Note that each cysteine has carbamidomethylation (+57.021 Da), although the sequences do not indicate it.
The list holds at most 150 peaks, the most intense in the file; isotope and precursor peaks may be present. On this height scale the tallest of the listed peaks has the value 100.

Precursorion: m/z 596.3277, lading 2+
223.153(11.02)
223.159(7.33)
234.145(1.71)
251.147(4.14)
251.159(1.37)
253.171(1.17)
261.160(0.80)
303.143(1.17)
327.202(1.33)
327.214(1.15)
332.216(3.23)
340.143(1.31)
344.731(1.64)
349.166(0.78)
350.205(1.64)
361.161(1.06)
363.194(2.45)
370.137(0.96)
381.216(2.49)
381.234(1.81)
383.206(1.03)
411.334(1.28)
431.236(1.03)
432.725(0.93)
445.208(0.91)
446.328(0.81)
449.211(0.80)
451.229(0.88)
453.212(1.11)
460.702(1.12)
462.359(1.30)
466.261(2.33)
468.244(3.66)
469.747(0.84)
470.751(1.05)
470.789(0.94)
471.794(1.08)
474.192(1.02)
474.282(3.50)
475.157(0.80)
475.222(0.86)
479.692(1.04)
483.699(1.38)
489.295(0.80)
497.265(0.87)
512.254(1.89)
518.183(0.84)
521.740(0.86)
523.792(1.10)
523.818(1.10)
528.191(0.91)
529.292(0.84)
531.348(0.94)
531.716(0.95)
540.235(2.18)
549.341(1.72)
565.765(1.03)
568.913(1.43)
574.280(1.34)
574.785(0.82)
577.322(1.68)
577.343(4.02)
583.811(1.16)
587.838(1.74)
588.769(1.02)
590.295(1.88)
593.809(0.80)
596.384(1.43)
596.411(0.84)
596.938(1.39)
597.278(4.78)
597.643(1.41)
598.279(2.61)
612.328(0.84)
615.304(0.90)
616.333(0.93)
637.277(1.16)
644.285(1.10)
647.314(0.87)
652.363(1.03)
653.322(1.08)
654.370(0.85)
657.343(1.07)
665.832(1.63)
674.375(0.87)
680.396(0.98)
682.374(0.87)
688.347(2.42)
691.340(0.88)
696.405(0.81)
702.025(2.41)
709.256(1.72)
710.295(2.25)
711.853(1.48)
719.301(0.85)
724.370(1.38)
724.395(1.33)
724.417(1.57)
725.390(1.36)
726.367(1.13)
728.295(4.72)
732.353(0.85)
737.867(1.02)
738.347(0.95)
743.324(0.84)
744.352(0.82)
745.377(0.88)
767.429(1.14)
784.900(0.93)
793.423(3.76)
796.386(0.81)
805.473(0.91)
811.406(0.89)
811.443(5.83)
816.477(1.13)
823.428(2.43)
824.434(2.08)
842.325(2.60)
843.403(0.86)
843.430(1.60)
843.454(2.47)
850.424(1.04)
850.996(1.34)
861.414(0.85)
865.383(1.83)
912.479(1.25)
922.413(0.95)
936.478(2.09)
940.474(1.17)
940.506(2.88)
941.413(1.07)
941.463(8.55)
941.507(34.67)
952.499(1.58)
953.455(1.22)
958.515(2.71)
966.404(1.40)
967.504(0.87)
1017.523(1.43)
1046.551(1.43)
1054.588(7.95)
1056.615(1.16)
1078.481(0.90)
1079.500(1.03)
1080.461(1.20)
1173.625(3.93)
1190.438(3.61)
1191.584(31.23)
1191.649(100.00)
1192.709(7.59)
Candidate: HIVNLFSFSK
Conf.: 99%
Chemical formula: C57H86N14O14
Monoisotopic mass: 1190.6448 Da
Explained intensity: 45%
Backbone bonds with an ion: 6 of 9
Observed mass: 1190.641 Da
Termini: one end was not made by the enzyme
Peak assignments: a(2) 223.153, y(2) 234.145, b(2) 251.147, IVN internal 327.202, y(3) 381.216, y(4) 468.244, b(8)-H2O++ 470.751, b(5) 577.343, y(5) 615.304, b(6) 724.417, b(7)-H2O 793.423, b(7) 811.443, b(8)-H2O 940.506, y(8) 941.507, b(8) 958.515, y(9) 1054.588, p 1191.649

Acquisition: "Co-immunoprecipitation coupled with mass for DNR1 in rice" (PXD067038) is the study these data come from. The sample is from Oryza sativa. The study seeks protein interactors of DNR1, a rice factor regulating nitrogen use efficiency. DNR1-Flag was immunoprecipitated from transgenic rice lines and co-purified proteins were identified by mass spectrometry. Recorded for this sample: strain: Zhonghua 11; genotype: pAct::DNR1-Flag transgenic; treatment: anti-Flag co-immunoprecipitation of DNR1-Flag; extract: anti-Flag immunoprecipitate, gel band. Protease used: trypsin. Instrument: autoflex; fragmentation: CID.